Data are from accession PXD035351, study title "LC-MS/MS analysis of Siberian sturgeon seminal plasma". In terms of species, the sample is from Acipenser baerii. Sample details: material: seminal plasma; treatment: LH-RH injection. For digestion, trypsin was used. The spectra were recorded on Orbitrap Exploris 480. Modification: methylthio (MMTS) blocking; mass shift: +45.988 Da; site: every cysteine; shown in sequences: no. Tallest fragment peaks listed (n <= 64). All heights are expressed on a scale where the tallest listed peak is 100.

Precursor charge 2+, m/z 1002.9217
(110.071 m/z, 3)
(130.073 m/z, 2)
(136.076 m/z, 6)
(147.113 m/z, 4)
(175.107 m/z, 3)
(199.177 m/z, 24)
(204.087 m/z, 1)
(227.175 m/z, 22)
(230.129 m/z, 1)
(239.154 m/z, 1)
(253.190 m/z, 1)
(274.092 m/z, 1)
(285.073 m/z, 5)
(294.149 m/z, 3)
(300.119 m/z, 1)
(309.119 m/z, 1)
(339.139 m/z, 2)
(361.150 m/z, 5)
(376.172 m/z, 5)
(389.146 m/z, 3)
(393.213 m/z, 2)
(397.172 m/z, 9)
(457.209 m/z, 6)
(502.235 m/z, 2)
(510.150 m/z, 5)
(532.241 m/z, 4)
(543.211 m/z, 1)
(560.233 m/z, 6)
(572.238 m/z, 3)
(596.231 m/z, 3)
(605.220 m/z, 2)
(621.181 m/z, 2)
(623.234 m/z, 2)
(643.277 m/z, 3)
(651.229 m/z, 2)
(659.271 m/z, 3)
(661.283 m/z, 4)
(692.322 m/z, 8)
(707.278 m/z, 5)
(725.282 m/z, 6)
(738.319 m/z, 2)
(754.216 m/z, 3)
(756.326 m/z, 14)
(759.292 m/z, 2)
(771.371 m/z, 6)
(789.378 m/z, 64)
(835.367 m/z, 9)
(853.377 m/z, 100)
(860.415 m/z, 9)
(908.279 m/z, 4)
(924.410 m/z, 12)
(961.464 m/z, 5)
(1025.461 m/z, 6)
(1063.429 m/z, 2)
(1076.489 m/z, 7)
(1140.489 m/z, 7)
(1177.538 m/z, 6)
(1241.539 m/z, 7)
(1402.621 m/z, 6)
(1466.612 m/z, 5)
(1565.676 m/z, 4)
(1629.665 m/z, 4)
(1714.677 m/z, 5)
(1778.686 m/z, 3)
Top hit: LLCYN(-17.03)GATDTAPPSDYM(+15.99)K
How sure: 0.70
Observed mass: 2003.829 Da
Ions assigned:
* 136.076 = immonium Y
* 147.113 = y1
* 199.177 = a2
* 227.175 = b2
* 294.149 = y2
* 300.119 = internal PSD
* 376.172 = b3
* 389.146 = internal YN(-17.03)GA
* 393.213 = y3-CH4SO
* 397.172 = internal PPSD
* 457.209 = y3
* 560.233 = internal PPSDY
* 572.238 = y4
* 659.271 = y5
* 692.322 = y6-CH4SO
* 738.319 = y6-H2O
* 756.326 = y6
* 789.378 = y7-CH4SO
* 835.367 = y7-H2O
* 853.377 = y7
* 860.415 = y8-CH4SO
* 924.410 = y8
* 961.464 = y9-CH4SO
* 1025.461 = y9
* 1063.429 = b10-H2O
* 1076.489 = y10-CH4SO
* 1140.489 = y10
* 1177.538 = y11-CH4SO
* 1241.539 = y11
* 1402.621 = y14-CH4SO
* 1466.612 = y14
* 1565.676 = y15-CH4SO
* 1629.665 = y15
* 1714.677 = y16-CH4SO
* 1778.686 = y16